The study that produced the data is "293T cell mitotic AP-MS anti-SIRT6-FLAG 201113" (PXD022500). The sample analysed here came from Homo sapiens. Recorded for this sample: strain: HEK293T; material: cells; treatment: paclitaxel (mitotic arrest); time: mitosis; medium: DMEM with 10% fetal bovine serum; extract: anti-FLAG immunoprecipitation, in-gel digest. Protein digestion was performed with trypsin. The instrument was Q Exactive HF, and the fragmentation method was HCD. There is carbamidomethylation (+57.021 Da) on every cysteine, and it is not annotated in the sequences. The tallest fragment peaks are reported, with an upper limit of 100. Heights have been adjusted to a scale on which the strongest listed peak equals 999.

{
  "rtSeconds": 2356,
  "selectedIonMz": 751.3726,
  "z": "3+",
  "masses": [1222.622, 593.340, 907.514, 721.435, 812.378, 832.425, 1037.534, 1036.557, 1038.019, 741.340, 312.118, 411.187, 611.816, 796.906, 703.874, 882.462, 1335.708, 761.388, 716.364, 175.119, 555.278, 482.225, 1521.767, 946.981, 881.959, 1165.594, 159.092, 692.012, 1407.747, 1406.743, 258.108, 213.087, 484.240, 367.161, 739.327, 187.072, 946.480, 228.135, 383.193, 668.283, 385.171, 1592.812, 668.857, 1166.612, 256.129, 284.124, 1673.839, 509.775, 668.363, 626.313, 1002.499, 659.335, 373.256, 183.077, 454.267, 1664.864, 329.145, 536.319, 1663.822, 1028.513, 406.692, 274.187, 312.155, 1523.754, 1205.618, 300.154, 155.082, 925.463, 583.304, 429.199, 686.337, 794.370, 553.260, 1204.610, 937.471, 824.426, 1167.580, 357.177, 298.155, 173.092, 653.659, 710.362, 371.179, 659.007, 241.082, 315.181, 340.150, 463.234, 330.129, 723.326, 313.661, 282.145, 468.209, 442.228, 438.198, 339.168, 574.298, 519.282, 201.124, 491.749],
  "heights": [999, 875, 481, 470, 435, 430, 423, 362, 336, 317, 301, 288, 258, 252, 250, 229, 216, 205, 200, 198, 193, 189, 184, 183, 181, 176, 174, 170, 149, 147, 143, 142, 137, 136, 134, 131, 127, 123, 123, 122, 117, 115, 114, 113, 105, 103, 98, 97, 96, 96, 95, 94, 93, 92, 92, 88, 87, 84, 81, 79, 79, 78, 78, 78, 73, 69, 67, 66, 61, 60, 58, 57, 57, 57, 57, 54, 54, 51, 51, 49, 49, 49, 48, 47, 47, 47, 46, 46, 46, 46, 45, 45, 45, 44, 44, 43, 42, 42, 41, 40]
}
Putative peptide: unassigned
Precursor neutral mass: 2251.096 Da